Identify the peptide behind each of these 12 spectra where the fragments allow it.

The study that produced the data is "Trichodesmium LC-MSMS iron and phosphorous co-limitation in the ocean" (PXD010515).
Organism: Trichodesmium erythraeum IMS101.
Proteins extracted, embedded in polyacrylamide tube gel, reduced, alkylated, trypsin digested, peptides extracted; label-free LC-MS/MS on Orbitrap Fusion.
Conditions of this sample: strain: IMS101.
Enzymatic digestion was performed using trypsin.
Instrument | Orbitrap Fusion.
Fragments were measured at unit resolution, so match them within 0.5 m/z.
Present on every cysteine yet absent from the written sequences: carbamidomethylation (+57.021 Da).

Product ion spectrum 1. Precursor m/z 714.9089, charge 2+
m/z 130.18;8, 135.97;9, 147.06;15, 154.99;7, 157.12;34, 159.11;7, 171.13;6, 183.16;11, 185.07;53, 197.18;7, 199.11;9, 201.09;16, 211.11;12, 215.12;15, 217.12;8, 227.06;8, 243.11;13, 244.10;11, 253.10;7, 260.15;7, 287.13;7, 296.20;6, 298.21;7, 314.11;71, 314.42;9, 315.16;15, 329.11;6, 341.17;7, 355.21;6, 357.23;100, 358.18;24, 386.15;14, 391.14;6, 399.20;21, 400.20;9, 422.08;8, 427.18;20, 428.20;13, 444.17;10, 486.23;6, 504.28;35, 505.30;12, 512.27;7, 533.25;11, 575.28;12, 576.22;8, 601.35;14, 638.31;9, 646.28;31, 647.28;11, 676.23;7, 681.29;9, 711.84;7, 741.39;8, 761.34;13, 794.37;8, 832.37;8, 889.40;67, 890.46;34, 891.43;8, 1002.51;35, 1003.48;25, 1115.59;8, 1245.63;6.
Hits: {"LAEIIGADAAFPIK": 0.99}
Mods: none
Calculated monoisotopic mass: 1427.8024 Da
Share of listed intensity explained: 65%
Taxon: Trichodesmium erythraeum
Precursor neutral mass: 1427.803 Da
Assignments: 147.06: y1, 157.12: a2, 185.07: b2, 243.11: y2-NH3, 260.15: y2, 296.20: b3-H2O, 314.11: b3, 357.23: y3, 358.18: y3 M+1, 399.20: a4, 427.18: b4, 486.23: y4-H2O, 504.28: y4, 505.30: y4 M+1, 512.27: a5, 575.28: y5, 646.28: y6, 647.28: y6 M+1, 761.34: y7, 832.37: y8, 889.40: y9, 890.46: y9 M+1, 1002.51: y10, 1003.48: y10 M+1, 1115.59: y11

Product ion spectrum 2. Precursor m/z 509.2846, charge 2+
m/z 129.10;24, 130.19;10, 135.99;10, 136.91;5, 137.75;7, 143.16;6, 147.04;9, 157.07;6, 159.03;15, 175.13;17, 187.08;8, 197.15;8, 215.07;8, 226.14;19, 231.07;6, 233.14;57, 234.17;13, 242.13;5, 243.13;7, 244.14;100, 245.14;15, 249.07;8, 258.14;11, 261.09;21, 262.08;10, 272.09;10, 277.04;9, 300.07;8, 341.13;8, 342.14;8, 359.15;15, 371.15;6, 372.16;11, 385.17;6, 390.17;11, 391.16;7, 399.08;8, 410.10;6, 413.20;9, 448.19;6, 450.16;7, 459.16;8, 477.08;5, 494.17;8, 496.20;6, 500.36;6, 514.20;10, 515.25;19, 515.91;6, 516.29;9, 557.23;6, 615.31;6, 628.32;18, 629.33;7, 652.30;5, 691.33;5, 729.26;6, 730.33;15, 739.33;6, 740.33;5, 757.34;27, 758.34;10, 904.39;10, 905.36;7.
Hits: {"LFELGVDPK": 0.99}
Mods: none
Calculated monoisotopic mass: 1016.5542 Da
Share of listed intensity explained: 53%
Taxon: Trichodesmium erythraeum
Precursor neutral mass: 1016.555 Da
Assignments: 129.10: y1-H2O, 147.04: y1, 226.14: y2-H2O, 233.14: a2, 243.13: b2-H2O, 244.14: y2, 258.14: y5²⁺, 261.09: b2, 341.13: y3-H2O, 359.15: y3, 372.16: b3-H2O, 390.17: b3, 500.36: precursor-H2O²⁺, 515.25: y5, 628.32: y6, 629.33: y6 M+1, 739.33: y7-H2O, 757.34: y7, 758.34: y7 M+1, 904.39: y8, 905.36: y8 M+1

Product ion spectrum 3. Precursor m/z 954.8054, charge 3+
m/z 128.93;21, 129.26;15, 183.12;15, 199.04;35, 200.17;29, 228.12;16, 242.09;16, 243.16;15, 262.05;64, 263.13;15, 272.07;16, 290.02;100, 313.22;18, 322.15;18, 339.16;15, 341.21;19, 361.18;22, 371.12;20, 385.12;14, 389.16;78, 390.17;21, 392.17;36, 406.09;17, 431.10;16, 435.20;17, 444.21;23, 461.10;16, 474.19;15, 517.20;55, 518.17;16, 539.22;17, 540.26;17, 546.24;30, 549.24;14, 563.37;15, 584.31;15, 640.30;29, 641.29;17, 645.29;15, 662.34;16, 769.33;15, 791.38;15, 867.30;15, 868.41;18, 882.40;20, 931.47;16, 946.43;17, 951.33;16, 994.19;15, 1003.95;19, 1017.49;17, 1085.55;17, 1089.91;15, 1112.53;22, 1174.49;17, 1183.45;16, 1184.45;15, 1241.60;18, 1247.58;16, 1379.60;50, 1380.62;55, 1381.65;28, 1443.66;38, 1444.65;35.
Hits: {"CEVQISYAIGVAKPVSMM[Oxidation]IETFGTSK": 0.55, "CEVQISYAIGVAKPVSM[Oxidation]MIETFGTSK": 0.35}
Same sequence; the site is what is uncertain.
Taxon: Trichodesmium erythraeum
Precursor neutral mass: 2861.394 Da
Assignments, assuming the first: 262.05: a2, 272.07: b2-H2O, 290.02: b2, 361.18: a3, 371.12: b3-H2O, 385.12: y7²⁺, 389.16: b3, 390.17: b3 M+1, 392.17: y4, 517.20: b4, 518.17: b4 M+1, 539.22: y5, 640.30: y6, 769.33: y7, 882.40: y8, 951.33: b8, 1112.53: b20²⁺, 1247.58: y11, 1443.66: y13, 1444.65: y13 M+1

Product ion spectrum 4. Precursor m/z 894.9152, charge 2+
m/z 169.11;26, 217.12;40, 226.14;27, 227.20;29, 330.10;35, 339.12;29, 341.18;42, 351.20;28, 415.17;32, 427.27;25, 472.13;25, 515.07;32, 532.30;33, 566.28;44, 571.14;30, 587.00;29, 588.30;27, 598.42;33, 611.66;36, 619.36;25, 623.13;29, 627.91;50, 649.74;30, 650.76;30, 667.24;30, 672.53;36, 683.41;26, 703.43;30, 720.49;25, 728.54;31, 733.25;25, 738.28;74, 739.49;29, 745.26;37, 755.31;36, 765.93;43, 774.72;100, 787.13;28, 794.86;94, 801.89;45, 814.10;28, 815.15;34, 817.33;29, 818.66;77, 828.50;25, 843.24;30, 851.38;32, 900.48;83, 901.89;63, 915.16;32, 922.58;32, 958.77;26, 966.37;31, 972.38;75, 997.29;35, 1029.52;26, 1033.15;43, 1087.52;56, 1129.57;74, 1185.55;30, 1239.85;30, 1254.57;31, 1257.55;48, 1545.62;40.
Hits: {"LMSEAEYNLATYGNGR": 0.90}
Mods: none
Calculated monoisotopic mass: 1787.8148 Da
Share of listed intensity explained: 14%
Taxon: Trichodesmium erythraeum
Precursor neutral mass: 1787.816 Da
Assignments: 217.12: a2, 227.20: b2-H2O, 532.30: b5, 566.28: y5, 667.24: y6, 720.49: y13-H2O²⁺ or y7-H2O, 738.28: y7, 851.38: y8, 1257.55: y11

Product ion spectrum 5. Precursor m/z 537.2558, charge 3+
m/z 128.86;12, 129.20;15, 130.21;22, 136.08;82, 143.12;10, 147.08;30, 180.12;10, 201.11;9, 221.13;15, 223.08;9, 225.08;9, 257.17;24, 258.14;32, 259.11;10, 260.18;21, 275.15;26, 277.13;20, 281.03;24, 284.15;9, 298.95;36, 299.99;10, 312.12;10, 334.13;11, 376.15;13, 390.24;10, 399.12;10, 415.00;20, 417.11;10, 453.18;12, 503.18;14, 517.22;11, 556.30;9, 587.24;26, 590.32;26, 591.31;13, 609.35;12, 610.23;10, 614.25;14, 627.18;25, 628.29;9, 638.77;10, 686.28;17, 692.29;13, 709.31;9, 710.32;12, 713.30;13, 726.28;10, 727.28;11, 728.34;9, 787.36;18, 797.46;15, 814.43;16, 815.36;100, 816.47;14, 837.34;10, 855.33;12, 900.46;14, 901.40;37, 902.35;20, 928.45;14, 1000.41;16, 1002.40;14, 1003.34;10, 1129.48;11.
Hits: {"YGIM[Oxidation]EVSSHSLDQK": 0.99}
Mods: oxidation on M4
Calculated monoisotopic mass: 1608.7454 Da
Share of listed intensity explained: 41%
Taxon: Trichodesmium erythraeum
Precursor neutral mass: 1608.746 Da
Assignments: 136.08: imm. Y, 147.08: y1, 221.13: b2, 257.17: y2-H2O, 258.14: y2-NH3, 275.15: y2, 334.13: b3, 390.24: y3, 453.18: a4, 503.18: y4, 590.32: y5, 591.31: y5 M+1, 638.77: y11²⁺, 709.31: b6, 710.32: y6-NH3, 727.28: y6, 814.43: y7, 901.40: y8, 902.35: y8 M+1, 1000.41: y9, 1002.40: b9-H2O, 1003.34: b9-H2O M+1, 1129.48: y10

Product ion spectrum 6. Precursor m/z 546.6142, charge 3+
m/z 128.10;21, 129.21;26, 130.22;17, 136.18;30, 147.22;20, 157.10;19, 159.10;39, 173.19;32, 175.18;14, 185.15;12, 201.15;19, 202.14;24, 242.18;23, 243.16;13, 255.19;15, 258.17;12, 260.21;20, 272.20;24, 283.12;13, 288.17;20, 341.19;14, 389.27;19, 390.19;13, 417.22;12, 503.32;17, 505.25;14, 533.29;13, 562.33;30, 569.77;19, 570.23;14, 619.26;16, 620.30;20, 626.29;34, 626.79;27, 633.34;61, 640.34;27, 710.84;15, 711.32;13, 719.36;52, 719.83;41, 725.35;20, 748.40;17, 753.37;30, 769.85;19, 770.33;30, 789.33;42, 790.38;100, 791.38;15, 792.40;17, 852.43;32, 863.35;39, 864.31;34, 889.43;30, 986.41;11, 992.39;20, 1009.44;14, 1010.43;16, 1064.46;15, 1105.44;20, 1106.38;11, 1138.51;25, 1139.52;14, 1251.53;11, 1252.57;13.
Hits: {"VTWLEGYRDENKK": 0.99}
Mods: none
Calculated monoisotopic mass: 1636.8209 Da
Share of listed intensity explained: 33%
Taxon: Trichodesmium erythraeum
Precursor neutral mass: 1636.821 Da
Assignments: 136.18: imm. Y, 147.22: y1, 159.10: imm. W, 173.19: a2, 201.15: b2, 389.27: y3, 503.32: b8²⁺, 505.25: y8²⁺, 569.77: y9²⁺, 626.29: y10²⁺, 633.34: y5, 719.36: y11²⁺, 770.33: y12²⁺, 789.33: y6, 1009.44: y8, 1138.51: y9, 1139.52: y9 M+1, 1251.53: y10

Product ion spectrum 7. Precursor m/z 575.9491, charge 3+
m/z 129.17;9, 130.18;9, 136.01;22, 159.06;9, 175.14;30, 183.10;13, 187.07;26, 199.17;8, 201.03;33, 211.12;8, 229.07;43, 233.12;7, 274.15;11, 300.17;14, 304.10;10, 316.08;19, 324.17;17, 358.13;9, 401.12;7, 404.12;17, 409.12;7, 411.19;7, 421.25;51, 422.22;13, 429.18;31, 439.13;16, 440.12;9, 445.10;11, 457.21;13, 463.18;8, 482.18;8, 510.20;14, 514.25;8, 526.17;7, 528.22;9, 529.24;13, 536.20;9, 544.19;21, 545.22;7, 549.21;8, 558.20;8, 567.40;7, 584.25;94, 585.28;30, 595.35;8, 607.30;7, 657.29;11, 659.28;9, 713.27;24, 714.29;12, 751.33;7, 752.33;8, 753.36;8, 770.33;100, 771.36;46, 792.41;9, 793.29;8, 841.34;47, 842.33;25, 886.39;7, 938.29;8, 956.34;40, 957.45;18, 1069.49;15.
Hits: {"EVIDAELDAGEYFVR": 0.99}
Mods: none
Calculated monoisotopic mass: 1724.8257 Da
Share of listed intensity explained: 66%
Taxon: Trichodesmium erythraeum
Precursor neutral mass: 1724.825 Da
Assignments: 136.01: imm. Y, 175.14: y1, 201.03: a2, 229.07: b2, 274.15: y2, 324.17: b3-H2O, 421.25: y3, 422.22: y3 M+1, 429.18: a4, 439.13: b4-H2O, 457.21: b4, 510.20: b5-H2O, 526.17: y9-H2O²⁺, 528.22: b5, 584.25: y4, 585.28: y4 M+1, 657.29: b6, 713.27: y5, 714.29: y5 M+1, 770.33: y6, 771.36: y6 M+1, 841.34: y7, 842.33: y7 M+1, 956.34: y8 or b9, 1069.49: y9

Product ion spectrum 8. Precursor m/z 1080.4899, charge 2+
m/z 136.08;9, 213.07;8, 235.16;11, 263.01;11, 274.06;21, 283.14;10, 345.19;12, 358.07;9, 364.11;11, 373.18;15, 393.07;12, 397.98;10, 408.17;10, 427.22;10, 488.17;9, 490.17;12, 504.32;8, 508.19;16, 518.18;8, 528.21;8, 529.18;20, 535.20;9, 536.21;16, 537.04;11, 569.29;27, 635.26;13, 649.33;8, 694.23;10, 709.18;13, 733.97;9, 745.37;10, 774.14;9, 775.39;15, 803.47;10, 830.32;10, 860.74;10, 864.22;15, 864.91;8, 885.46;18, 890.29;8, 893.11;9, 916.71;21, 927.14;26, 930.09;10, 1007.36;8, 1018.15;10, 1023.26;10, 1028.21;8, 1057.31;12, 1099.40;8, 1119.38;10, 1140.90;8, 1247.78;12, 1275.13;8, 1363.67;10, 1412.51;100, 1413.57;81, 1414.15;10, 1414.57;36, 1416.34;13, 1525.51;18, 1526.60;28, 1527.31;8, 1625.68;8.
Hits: {"TGDVYVLPSESQWEYACR": 0.90}
Mods: only the fixed ones
Calculated monoisotopic mass: 2158.9630 Da
Share of listed intensity explained: 37%
Taxon: Trichodesmium erythraeum
Precursor neutral mass: 2158.965 Da
Assignments: 136.08: imm. Y, 274.06: b3, 345.19: a4, 373.18: b4, 508.19: a5, 518.18: b5-H2O, 536.21: b5, 569.29: y4, 635.26: b6, 1099.40: y8, 1412.51: y11, 1413.57: y11 M+1, 1525.51: y12

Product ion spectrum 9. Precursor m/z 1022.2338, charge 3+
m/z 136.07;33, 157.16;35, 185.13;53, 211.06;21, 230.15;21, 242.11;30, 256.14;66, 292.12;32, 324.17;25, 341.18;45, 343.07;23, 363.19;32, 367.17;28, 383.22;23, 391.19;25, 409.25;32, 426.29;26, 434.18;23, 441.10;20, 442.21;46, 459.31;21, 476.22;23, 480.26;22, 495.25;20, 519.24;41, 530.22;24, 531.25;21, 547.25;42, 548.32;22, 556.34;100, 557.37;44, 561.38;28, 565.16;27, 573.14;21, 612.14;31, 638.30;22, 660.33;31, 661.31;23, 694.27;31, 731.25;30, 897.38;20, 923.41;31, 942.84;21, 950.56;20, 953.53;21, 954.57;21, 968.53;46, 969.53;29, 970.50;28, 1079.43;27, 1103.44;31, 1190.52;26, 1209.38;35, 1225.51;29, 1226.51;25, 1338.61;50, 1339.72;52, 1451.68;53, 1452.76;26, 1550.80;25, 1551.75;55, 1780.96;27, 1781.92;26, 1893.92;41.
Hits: {"AIAYQLALQTVLGTAVLLQESGMHPAQLK": 0.90}
Mods: none
Calculated monoisotopic mass: 3063.6791 Da
Share of listed intensity explained: 47%
Taxon: Trichodesmium erythraeum
Precursor neutral mass: 3063.680 Da
Assignments: 136.07: imm. Y, 157.16: a2, 185.13: b2, 230.15: y4²⁺, 242.11: y2-H2O, 256.14: b3, 391.19: a4, 442.21: y4-NH3, 459.31: y4, 519.24: a5, 530.22: b5-NH3, 547.25: b5, 556.34: y5, 557.37: y5 M+1, 660.33: b6, 731.25: b7, 968.53: y9, 969.53: y9 M+1, 1079.43: y10-H2O, 1225.51: y11, 1226.51: y11 M+1, 1338.61: y12, 1451.68: y13, 1452.76: y13 M+1, 1550.80: y14

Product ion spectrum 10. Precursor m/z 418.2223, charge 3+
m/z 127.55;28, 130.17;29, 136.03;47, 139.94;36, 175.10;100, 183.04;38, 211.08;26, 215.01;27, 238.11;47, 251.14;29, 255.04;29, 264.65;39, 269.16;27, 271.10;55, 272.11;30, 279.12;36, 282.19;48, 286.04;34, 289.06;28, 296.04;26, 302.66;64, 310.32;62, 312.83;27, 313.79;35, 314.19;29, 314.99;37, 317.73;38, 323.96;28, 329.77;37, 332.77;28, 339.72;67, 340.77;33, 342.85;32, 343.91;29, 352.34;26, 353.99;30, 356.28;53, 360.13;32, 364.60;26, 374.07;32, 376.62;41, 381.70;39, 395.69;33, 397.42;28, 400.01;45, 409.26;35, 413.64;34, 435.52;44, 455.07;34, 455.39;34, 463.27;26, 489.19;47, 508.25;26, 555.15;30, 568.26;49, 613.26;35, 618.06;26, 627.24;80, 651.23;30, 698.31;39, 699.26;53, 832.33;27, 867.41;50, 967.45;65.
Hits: {"TGQVAAVHAGWR": 0.90}
Mods: none
Calculated monoisotopic mass: 1251.6473 Da
Share of listed intensity explained: 15%
Taxon: Trichodesmium erythraeum
Precursor neutral mass: 1251.645 Da
Assignments: 175.10: y1, 264.65: b6²⁺, 269.16: b3-H2O, 314.19: b7²⁺, 489.19: y4, 627.24: b7, 867.41: y8

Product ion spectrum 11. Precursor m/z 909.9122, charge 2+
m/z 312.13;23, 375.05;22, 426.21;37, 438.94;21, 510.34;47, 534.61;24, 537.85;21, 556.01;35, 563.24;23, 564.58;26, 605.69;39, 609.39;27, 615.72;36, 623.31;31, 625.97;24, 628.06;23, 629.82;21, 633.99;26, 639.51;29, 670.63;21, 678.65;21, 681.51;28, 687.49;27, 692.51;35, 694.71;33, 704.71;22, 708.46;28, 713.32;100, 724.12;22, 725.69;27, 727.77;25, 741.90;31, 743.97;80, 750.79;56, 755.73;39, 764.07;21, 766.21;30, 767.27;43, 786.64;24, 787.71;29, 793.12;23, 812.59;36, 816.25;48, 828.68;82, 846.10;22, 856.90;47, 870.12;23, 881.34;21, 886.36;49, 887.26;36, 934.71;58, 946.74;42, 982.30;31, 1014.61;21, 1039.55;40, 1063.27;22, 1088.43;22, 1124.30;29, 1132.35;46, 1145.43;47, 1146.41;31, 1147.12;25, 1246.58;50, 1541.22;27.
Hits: {"LGGDTETYTDKEGNYR": 0.90}
Mods: none
Calculated monoisotopic mass: 1817.8068 Da
Share of listed intensity explained: 11%
Taxon: Trichodesmium erythraeum
Precursor neutral mass: 1817.810 Da
Assignments: 426.21: b5-H2O, 766.21: y6, 881.34: y7, 982.30: y8, 1145.43: y9, 1146.41: y9 M+1, 1246.58: y10

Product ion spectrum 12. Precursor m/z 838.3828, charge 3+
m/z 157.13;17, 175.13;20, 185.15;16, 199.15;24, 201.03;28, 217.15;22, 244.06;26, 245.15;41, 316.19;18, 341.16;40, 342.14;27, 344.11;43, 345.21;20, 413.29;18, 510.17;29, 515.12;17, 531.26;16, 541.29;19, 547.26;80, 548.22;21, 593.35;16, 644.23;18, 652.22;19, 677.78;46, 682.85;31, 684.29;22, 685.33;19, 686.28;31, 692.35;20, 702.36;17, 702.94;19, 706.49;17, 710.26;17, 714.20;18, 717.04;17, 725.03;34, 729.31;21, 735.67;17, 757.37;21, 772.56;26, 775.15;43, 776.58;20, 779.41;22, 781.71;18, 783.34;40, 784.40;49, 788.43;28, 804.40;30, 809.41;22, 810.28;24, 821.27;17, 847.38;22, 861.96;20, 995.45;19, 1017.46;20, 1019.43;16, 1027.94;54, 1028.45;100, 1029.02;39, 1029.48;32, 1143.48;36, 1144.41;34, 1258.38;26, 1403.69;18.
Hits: {"DLELREEEENIDDWEQEPPK": 0.90}
Mods: none
Calculated monoisotopic mass: 2512.1242 Da
Share of listed intensity explained: 15%
Taxon: Trichodesmium erythraeum
Precursor neutral mass: 2512.127 Da
Assignments: 201.03: a2, 244.06: y2, 341.16: y3, 686.28: y11²⁺ or b11²⁺, 1028.45: y8, 1143.48: y9 or b9